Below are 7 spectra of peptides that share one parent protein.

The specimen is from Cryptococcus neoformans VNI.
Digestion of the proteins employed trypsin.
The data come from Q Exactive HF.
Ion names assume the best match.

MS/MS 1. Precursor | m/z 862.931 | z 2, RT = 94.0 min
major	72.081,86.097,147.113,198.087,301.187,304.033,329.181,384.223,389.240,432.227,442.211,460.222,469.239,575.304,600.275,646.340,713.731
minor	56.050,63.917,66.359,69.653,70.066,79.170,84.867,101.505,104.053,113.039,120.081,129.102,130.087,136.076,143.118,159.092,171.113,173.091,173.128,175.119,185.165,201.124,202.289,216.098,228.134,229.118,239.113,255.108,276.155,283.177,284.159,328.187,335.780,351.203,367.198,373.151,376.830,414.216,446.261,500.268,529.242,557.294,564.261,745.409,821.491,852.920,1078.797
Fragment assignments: y1 +K = 147.11, y2 +E = 276.16, y3 +L = 389.24, y4 +G = 446.26, y5 +E = 575.30, y6 +A = 646.34, y7 +V = 745.41, b3 +GTG = 216.10, b4 +L = 329.18, b5 +M = 460.22, y1-H2O = 129.10, y1-NH3 = 130.09, y5-H2O = 557.29, b3-H2O = 198.09, b5-H2O = 442.21, b6-H2O = 529.24, b7-H2O = 600.28, a4 = 301.19, a5 = 432.23, internal GL-CO = 143.12, internal GL = 171.11, internal AT = 173.09, imm. V = 72.08, imm. L/I = 86.10, imm. M = 104.05, imm. F = 120.08
Peptide candidates:
  GTGLMSATNFVAEGLEK, probability 0.99

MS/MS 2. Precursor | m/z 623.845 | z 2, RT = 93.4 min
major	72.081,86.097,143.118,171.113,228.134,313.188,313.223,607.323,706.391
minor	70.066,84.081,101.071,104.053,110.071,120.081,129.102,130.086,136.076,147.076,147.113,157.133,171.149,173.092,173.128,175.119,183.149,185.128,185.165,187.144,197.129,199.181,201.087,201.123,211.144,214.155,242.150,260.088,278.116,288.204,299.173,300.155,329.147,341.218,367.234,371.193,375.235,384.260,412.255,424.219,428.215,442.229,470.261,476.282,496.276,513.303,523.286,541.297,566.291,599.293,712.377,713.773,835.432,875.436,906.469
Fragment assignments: y1 +R = 175.12, y2 +I = 288.20, y3 +S = 375.24, y4 +T = 476.28, y5 +M = 607.32, y6 +V = 706.39, y7 +E = 835.43, y8 +A = 906.47, b2 +VA = 171.11, b3 +G = 228.13, b4 +L = 341.22, b5 +A = 412.26, b6 +E = 541.30, b6-H2O = 523.29, a2 = 143.12, a4 = 313.22, a5 = 384.26, a6 = 513.30, internal LA-CO = 157.13, internal AE-CO = 173.09, internal SI-CO = 173.13, internal LA = 185.13, internal AE = 201.09, internal SI = 201.12, internal AGL = 242.15, internal AEV = 300.16, internal AGLA = 313.19, internal GLAE = 371.19, imm. V = 72.08, imm. L/I = 86.10, imm. M = 104.05
Peptide candidates:
  VAGLAEVMTSIR, probability 0.99

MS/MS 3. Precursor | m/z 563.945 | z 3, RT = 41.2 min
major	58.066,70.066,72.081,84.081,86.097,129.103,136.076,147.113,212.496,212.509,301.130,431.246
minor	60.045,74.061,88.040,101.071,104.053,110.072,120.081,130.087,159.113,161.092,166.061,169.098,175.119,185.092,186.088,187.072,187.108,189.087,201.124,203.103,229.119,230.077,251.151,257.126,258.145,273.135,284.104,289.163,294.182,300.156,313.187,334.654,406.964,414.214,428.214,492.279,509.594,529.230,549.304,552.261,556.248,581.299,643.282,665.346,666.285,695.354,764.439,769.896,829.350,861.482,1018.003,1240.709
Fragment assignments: y1 +K = 147.11, y1^2 = 74.06, y2 +F = 294.18, y4 +PT = 492.28, y5 +G = 549.30, y7 +SK = 764.44, y8 +P = 861.48, y8^2 = 431.25, y11^2 +NAD = 581.30, y13^2 +ID = 695.35, y14^3 +H = 509.59, b2 +YH = 301.13, b3 +I = 414.21, b5 +DN = 643.28, b7 +AD = 829.35, y1-H2O = 129.10, y1-NH3 = 130.09, a2 = 273.14, internal PS = 185.09, internal NA = 186.09, internal AD = 187.07, internal ID-CO = 201.12, internal ID = 229.12, internal DN = 230.08, internal HI = 251.15, internal PSK = 313.19, internal DPSK = 428.21, imm. S = 60.05, imm. P = 70.07, imm. K-NH3 = 84.08, imm. L/I = 86.10, imm. D = 88.04, imm. H = 110.07, imm. F = 120.08, imm. Y = 136.08
Peptide candidates:
  YHIDNADPSKGPTFK, probability 0.99

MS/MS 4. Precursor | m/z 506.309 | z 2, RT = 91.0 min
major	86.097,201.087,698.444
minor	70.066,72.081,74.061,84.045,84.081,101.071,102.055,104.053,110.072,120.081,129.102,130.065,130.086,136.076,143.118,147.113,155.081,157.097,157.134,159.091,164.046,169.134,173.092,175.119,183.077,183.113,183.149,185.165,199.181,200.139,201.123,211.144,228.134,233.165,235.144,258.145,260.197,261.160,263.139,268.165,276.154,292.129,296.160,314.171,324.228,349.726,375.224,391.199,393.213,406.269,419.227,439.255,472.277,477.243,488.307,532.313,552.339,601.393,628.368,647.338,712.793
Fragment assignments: y1 +K = 147.11, y2 +I = 260.20, y3 +D = 375.22, y4 +L = 488.31, y5 +L = 601.39, y6 +P = 698.44, y6^2 = 349.73, y7^2 +L = 406.27, b2 +EA = 201.09, b3 +L = 314.17, y1-H2O = 129.10, y1-NH3 = 130.09, b2-H2O = 183.08, b3-H2O = 296.16, b4-H2O = 393.21, a1 = 102.06, a2 = 173.09, internal LP-CO = 183.15, internal LP = 211.14, internal LPL = 324.23, internal PLLD = 439.26, internal PLLDI = 552.34, imm. P = 70.07, imm. E-H2O = 84.05, imm. K-NH3 = 84.08, imm. L/I = 86.10
Peptide candidates:
  EALPLLDIK, probability 0.99

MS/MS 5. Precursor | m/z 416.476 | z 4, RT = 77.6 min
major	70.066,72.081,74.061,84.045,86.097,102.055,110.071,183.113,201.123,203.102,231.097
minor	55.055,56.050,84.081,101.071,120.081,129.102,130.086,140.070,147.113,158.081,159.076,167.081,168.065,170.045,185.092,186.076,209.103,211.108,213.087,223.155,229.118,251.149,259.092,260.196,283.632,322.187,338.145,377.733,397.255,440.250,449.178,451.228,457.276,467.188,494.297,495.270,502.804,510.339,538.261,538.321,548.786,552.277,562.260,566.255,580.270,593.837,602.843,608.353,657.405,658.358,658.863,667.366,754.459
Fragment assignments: y1 +K = 147.11, y1^2 = 74.06, y2 +L = 260.20, y3 +H = 397.26, y4 +L = 510.34, y5 +F = 657.41, y6 +P = 754.46, y6^2 = 377.73, y8^2 +HL = 502.80, y9^2 +A = 538.32, y10^2 +E = 602.84, y11^2 +E = 667.37, b2 +TE = 231.10, y1-H2O = 129.10, y1-NH3 = 130.09, y10-H2O^2 = 593.84, y11-H2O^2 = 658.36, b2-H2O = 213.09, a2 = 203.10, internal EV-CO = 201.12, internal AH = 209.10, internal EV-H2O = 211.11, internal HL-CO = 223.16, internal EV = 229.12, internal HL = 251.15, internal EE = 259.09, internal AHL = 322.19, internal EAH = 338.15, internal EAHL = 451.23, internal EEAH = 467.19, internal HLPF = 495.27, internal PFLHL = 608.35, imm. P = 70.07, imm. V = 72.08, imm. E-H2O = 84.05, imm. K-NH3 = 84.08, imm. L/I = 86.10, imm. E = 102.06, imm. H = 110.07, imm. F = 120.08, y11-H2O^2 isotope = 658.86
Peptide candidates:
  TEVEEAHLPFLHLK, probability 0.99

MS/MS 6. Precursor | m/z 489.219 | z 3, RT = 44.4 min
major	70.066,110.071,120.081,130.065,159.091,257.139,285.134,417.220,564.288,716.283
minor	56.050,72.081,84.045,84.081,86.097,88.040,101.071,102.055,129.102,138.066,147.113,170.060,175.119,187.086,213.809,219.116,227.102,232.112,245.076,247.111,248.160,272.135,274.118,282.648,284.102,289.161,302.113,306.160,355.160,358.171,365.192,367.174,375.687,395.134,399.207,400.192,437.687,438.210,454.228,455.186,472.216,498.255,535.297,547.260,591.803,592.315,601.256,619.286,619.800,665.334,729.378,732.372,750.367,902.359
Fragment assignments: y1 +R = 175.12, y2 +N = 289.16, y3 +Q = 417.22, y4 +F = 564.29, y4^2 = 282.65, y5 +W = 750.37, y5^2 = 375.69, b4 = 358.17, b5 +N = 472.22, b6 +E = 601.26, b7 +D = 716.28, b8 +W = 902.36, y2-NH3 = 272.14, y3-H2O = 399.21, y3-NH3 = 400.19, y4-NH3 = 547.26, y5-NH3^2 = 367.17, b5-NH3 = 455.19, internal ED = 245.08, internal DW-CO = 274.12, internal DW = 302.11, imm. E-H2O = 84.05, imm. K-NH3 = 84.08, imm. D = 88.04, imm. Q = 101.07, imm. E = 102.06, imm. F = 120.08, imm. W = 159.09
Peptide candidates:
  KGGDNEDWFQNR, probability 0.99

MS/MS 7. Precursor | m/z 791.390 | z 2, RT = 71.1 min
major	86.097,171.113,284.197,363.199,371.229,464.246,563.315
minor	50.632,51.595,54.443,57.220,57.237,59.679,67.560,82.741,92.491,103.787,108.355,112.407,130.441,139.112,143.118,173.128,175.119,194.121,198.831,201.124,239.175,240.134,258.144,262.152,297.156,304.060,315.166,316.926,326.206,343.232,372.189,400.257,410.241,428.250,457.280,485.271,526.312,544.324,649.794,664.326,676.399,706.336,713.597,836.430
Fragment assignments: y1 +R = 175.12, y2 +S = 262.15, y3 +T = 363.20, y4 +T = 464.25, y5 +V = 563.32, y6 +I = 676.40, y7 +C[+57.0215] = 836.43, y12^2 = 649.79, y13^2 +L = 706.34, b2 +GL = 171.11, b3 +L = 284.20, b4 +S = 371.23, b5 +G = 428.25, b6 +G = 485.27, b5-H2O = 410.24, a2 = 143.12, a4 = 343.23, a5 = 400.26, a6 = 457.28, internal LS-CO = 173.13, internal LS = 201.12, internal LSG-H2O = 240.13, internal LSG = 258.14, internal LSGG = 315.17, imm. L/I = 86.10
Peptide candidates:
  GLLSGGC[+57.0215]TC[+57.0215]IVTTSR, probability 0.99

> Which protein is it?
Fatty acid synthase subunit alpha, fungi type (CNAG_02100, J9VSX5).

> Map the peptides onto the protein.
YHIDNADPSKGPTFK (37-51), TEVEEAHLPFLHLK (204-217), GLLSGGCTCIVTTSR (270-284), GTGLMSATNFVAEGLEK (444-460), VAGLAEVMTSIR (503-514), EALPLLDIK (1004-1012), KGGDNEDWFQNR (1044-1055).

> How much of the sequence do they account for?
94/1438 residues (7%).